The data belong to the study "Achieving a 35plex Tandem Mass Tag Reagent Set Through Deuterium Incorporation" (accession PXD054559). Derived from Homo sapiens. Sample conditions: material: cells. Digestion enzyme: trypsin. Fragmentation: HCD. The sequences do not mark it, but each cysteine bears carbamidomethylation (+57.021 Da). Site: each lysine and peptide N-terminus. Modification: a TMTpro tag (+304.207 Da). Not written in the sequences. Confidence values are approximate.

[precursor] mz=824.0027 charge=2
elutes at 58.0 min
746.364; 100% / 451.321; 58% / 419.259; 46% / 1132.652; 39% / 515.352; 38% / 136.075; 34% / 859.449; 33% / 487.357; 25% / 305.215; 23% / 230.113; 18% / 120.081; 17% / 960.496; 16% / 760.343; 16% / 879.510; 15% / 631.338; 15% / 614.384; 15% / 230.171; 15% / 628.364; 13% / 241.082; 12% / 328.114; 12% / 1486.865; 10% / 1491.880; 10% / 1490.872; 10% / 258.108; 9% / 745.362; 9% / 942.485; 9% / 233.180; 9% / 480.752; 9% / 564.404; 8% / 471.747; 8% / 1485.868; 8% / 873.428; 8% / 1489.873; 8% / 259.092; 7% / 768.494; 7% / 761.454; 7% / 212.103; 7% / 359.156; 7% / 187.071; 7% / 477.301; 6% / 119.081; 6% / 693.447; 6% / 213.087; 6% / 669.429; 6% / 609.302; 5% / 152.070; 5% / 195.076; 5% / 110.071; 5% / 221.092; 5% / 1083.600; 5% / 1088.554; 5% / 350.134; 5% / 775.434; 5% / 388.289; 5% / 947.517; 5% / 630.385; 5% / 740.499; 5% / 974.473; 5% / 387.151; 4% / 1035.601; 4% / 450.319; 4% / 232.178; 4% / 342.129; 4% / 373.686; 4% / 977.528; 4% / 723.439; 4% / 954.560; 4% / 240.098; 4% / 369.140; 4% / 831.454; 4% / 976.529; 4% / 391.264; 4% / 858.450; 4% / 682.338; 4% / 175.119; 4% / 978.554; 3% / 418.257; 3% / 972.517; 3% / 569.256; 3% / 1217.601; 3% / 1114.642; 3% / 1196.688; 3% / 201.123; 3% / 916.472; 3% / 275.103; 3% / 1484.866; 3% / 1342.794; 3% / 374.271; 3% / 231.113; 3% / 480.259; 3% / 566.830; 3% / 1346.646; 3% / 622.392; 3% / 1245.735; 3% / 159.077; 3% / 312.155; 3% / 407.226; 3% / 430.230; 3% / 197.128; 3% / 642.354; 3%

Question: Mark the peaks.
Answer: 305.215 -> whole tag | 374.271 -> a1 | 451.321 -> y1 | 487.357 -> a2 | 515.352 -> b2 | 564.404 -> y2 | 566.830 -> y8++ | 569.256 -> internal PGVGEE | 669.429 -> b4 | 693.447 -> y3 | 740.499 -> a5 | 768.494 -> b5 | 879.510 -> y5 | 954.560 -> b7 | 1035.601 -> y7 | 1083.600 -> b8 | 1114.642 -> y8-H2O | 1132.652 -> y8 | 1196.688 -> b9 | 1245.735 -> y9

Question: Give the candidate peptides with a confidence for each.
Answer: PLPGVGEELK (very high, 99%)

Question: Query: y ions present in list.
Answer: y1, y2, y3, y5, y7, y8 and y9.

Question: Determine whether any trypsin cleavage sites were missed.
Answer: Zero.